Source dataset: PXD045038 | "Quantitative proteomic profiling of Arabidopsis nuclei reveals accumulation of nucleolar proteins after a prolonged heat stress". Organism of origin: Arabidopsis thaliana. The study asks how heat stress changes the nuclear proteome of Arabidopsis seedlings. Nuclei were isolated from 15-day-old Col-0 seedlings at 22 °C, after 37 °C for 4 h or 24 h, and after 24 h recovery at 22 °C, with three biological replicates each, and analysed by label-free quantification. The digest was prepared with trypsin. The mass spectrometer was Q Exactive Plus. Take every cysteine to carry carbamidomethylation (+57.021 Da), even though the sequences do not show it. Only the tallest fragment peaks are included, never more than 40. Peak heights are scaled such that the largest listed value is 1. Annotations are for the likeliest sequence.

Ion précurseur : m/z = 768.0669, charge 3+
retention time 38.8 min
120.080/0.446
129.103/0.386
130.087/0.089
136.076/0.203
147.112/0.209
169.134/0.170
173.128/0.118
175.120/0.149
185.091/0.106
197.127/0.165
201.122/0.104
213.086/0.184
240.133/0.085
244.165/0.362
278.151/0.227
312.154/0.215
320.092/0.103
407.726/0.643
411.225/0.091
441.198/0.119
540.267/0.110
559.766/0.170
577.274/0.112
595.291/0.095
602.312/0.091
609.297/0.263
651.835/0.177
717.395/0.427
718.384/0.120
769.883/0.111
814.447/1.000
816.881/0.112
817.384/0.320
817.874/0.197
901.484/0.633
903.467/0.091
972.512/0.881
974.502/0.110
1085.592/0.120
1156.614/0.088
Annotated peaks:
y(8): 814.45
y(10): 972.51
y(8)(2+): 407.73
y(9): 901.48
F immonium: 120.08
y(7): 717.40
b(11)(2+): 609.30
b(3): 312.15
internal PD: 213.09
a(2): 169.13
b(2): 197.13
y(1): 175.12
y(11): 1085.59
internal PDVE: 441.20
internal SL-28: 173.13
b(5): 540.27
internal PS: 185.09
internal SL: 201.12
b(4): 411.23
y(12): 1156.61
Ranking:
  VPDVEKPSFM(+15.99)AIASPPSLASSR | very strong
Modifications: oxidation on M10
Elemental formula: C101H164N26O33S
Monoisotopic mass: 2301.1675 Da
Intensity explained: 64%
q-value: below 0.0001
Protein match: F9L1.8 protein (FNRL, Q9XI55)
Residues: 101-122
Taxon: Arabidopsis thaliana